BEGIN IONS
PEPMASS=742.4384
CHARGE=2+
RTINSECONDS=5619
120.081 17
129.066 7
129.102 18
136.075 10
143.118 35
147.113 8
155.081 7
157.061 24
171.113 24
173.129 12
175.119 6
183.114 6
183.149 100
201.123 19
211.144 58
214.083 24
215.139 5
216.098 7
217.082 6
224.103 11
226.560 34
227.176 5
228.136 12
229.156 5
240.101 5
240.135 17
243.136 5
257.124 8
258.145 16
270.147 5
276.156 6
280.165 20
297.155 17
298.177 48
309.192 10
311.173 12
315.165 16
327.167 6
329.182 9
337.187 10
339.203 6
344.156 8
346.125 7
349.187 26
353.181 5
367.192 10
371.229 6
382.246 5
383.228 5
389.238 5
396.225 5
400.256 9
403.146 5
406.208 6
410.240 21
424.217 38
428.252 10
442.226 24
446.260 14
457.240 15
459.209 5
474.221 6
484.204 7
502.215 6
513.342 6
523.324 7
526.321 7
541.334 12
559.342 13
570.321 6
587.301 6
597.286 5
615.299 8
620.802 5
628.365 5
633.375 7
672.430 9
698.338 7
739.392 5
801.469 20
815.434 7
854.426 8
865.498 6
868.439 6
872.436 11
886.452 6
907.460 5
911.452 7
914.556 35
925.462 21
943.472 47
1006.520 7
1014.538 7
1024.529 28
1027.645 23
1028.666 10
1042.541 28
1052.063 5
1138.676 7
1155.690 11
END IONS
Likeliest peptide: LSQQIIEILGLEK [99%]
Calculated monoisotopic mass: 1482.8657 Da; Mass error: -2.4 ppm; Bonds covered: 11 of 12; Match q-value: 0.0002; Protein match: Glycine--tRNA ligase beta subunit (glyS, H9UCQ5); Species: Fervidobacterium pennivorans; Precursor neutral mass: 1482.862 Da
Interpreted peaks: y1 = 147.113, y2 = 276.156, y3 = 389.238, y4 = 446.260, y5 = 559.342, y6 = 672.430, y7 = 801.469, y8 = 914.556, y9 = 1027.645, y10 = 1155.690, b2 = 201.123, b3 = 329.182, b4 = 457.240, b5 = 570.321, y1-H2O = 129.102, y2-H2O = 258.145, y3-H2O = 371.229, y4-H2O = 428.252, y5-H2O = 541.334, y10-NH3 = 1138.676, y11-H2O++ = 633.375, b2-H2O = 183.114, b3-H2O = 311.173, a2 = 173.129, int(SQQ) = 344.156

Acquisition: Species of origin: Fervidobacterium pennivorans DSM 9078. Conditions of this sample: strain: DSM 9078; genome: CP003260. Digested with trypsin. Analysis was carried out on Orbitrap Exploris 480.